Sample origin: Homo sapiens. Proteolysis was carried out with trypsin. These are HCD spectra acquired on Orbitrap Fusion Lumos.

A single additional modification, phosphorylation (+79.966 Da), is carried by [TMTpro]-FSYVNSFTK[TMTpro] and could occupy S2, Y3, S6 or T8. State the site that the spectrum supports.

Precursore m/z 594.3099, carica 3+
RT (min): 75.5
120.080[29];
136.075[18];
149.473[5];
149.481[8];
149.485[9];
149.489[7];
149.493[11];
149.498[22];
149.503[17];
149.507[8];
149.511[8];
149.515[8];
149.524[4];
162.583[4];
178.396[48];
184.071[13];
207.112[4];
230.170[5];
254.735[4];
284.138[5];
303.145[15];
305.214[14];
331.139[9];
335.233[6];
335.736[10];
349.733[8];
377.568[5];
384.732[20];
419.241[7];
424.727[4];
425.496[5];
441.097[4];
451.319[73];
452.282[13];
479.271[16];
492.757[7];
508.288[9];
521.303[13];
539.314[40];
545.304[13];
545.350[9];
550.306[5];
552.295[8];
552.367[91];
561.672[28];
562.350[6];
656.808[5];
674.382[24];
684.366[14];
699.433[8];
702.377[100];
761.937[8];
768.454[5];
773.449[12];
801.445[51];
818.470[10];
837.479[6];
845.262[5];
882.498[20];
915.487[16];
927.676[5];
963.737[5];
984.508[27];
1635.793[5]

With the modification at S6, the peptide reads [TMTpro]-FSYVNS[Phospho]FTK[TMTpro]. With the modification on S6 there is a fit to y2 at 552.367 and y3 at 699.433; with it on T8 there is not. Take b3 at 702.377, b4 at 801.445 and b5 at 915.487: this evidence fits S6 and not Y3. The ion evidence from b2 at 539.314, b3 at 702.377 and b4 at 801.445 matches a modified S6 and not a modification on S2.

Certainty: near certain, 99%
Labelled peaks: 451.319: y1, 552.367: y2, 699.433: y3, 452.282: b1, 539.314: b2, 702.377: b3, 801.445: b4, 915.487: b5, 768.454: y4-H3PO4, 384.732: y4-H3PO4++, 882.498: y5-H3PO4, 656.808: y8-NH3++, 521.303: b2-H2O, 684.366: b3-H2O, 984.508: b6-H3PO4, 674.382: a3, 773.449: a4, 120.080: immonium F, 136.075: immonium Y, 305.214: cleaved tag